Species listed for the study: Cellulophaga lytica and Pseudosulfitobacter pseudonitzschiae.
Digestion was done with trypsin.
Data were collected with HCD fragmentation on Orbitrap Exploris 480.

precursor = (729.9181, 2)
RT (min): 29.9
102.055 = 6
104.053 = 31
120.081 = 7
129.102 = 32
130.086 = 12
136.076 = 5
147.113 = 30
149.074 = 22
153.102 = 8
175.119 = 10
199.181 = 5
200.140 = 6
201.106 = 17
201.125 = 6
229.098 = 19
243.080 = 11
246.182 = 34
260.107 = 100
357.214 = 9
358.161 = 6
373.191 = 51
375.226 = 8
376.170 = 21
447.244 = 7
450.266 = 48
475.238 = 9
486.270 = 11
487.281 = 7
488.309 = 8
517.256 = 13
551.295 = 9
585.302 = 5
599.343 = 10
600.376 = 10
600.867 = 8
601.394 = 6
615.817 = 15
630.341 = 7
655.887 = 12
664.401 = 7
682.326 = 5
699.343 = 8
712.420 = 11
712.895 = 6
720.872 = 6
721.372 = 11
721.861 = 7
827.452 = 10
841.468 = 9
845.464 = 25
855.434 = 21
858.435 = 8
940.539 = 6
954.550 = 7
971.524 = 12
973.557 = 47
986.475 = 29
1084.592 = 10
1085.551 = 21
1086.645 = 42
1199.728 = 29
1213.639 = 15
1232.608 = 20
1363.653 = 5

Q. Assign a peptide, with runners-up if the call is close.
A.
1) MQIIKDELLEVK: 0.99

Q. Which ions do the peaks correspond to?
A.
- y1 +K, 147.113
- y2 +V, 246.182
- y3 +E, 375.226
- y4 +L, 488.309
- y5 +L, 601.394
- y7 +DE, 845.464
- y8 +K, 973.557
- y8^2, 487.281
- y9 +I, 1086.645
- y10 +I, 1199.728
- y10^2, 600.376
- y11^2 +Q, 664.401
- b2 +MQ, 260.107
- b3 +I, 373.191
- b4 +I, 486.270
- b7 +KDE, 858.435
- b8 +L, 971.524
- b9 +L, 1084.592
- b10 +E, 1213.639
- y1-H2O, 129.102
- y1-NH3, 130.086
- y3-H2O, 357.214
- y6-H2O, 712.420
- y7-H2O, 827.452
- y11-NH3^2, 655.887
- b2-NH3, 243.080
- internal-DEL, 358.161
- immonium E, 102.055
- immonium M, 104.053

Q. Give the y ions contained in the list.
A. y1, y2, y3, y4, y5, y7, y8, y9, y10 and y11.